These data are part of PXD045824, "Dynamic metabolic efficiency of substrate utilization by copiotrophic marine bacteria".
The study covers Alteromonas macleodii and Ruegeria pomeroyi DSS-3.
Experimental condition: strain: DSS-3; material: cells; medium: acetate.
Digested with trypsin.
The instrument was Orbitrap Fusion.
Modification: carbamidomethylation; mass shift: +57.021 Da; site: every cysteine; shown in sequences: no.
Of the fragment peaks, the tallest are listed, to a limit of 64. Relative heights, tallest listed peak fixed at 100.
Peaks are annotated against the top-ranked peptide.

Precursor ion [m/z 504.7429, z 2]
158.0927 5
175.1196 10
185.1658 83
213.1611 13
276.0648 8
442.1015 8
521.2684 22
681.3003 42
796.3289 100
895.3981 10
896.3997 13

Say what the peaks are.
y1 175.1196, y5 521.2684, y6 681.3003, y7 796.3289, y8 895.3981, b2 213.1611, y1-NH3 158.0927, a2 185.1658, internal DC 276.0648

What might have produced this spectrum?
LVDCSATSR (99%)

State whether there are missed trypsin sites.
It has none.

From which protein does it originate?
DNA topoisomerase 4 subunit B (parE, Q5LU07, Ruegeria pomeroyi), residues 422 to 430.

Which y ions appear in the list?
y1, y5, y6, y7 and y8.

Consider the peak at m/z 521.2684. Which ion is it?
The peak at m/z 521.2684 belongs to y5, i.e. the last 5 residues (SATSR), charge 1+.